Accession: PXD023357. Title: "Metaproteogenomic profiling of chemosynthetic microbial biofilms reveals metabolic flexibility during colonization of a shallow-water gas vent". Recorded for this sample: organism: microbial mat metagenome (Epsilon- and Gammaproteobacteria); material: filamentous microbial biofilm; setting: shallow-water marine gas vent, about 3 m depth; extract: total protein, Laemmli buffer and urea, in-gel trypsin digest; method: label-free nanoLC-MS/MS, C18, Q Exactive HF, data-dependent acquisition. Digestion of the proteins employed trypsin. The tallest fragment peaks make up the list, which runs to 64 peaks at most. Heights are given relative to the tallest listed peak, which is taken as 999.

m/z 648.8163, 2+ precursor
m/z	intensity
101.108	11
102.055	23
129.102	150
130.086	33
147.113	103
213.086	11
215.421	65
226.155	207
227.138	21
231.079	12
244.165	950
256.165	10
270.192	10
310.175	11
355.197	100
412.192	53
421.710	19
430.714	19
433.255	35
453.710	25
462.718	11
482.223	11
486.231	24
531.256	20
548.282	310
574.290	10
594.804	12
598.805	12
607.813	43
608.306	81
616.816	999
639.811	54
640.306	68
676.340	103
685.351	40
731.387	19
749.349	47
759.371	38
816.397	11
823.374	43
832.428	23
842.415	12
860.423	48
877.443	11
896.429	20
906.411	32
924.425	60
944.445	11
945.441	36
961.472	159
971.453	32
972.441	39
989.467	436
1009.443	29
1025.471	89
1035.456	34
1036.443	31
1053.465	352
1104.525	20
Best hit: RLYDQM[Oxidation]TEPK
Reliability: 99%
Lower-ranked matches: none close
Modified residues: oxidation on M6
Theoretical neutral mass: 1295.6180 Da
Mass error: +0.0 ppm
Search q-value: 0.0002
Precursor neutral mass: 1295.618 Da
Order taken from the database: R1-L2
Identified fragments:
m/z 101.108: imm K
m/z 102.055: imm E
m/z 129.102: y1-H2O
m/z 130.086: y1-NH3
m/z 147.113: y1
m/z 226.155: y2-H2O
m/z 227.138: y2-NH3
m/z 244.165: y2
m/z 270.192: b2
m/z 355.197: y3-H2O
m/z 412.192: b6^2
m/z 433.255: b3
m/z 453.710: b7-H2O^2
m/z 462.718: b7^2
m/z 531.256: b4-NH3
m/z 548.282: b4
m/z 616.816: parent-CH4SO^2
m/z 639.811: parent-H2O^2
m/z 640.306: parent-NH3^2
m/z 676.340: b5
m/z 685.351: y6-CH4SO
m/z 749.349: y6
m/z 823.374: b6
m/z 860.423: b7-CH4SO
m/z 896.429: a7
m/z 906.411: b7-H2O
m/z 924.425: b7
m/z 989.467: b8-CH4SO
m/z 1025.471: a8
m/z 1035.456: b8-H2O
m/z 1036.443: b8-NH3
m/z 1053.465: b8